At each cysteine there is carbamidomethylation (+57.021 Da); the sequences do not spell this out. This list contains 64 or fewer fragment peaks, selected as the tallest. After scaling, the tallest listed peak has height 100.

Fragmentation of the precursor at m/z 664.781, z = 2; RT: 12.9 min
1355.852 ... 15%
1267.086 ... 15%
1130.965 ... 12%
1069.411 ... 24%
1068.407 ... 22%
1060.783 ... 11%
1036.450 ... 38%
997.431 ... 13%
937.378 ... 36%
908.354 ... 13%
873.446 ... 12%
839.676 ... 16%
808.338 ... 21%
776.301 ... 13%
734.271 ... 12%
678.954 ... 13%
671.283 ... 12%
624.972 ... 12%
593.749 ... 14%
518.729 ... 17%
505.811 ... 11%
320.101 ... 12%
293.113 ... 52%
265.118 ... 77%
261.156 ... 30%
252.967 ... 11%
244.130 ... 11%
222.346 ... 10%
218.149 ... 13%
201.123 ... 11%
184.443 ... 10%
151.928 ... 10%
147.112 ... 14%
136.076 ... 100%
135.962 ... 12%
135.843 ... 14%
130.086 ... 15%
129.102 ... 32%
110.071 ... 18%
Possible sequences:
- YEVEHCLDNK with a sodium ion in place of a proton (+21.982 Da) (unlocalised): high
Identified fragments:
136.076 imm(Y)
265.118 a2
293.113 b2
1036.450 y8
937.378 y7
129.102 y1-H2O
261.156 y2
1069.411 b8 13C
1068.407 b8
808.338 y6
110.071 imm(H)
518.729 y8++
130.086 y1-NH3
147.112 y1
671.283 y5
244.130 y2-NH3

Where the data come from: For digestion, trypsin was used. MS used: Q Exactive.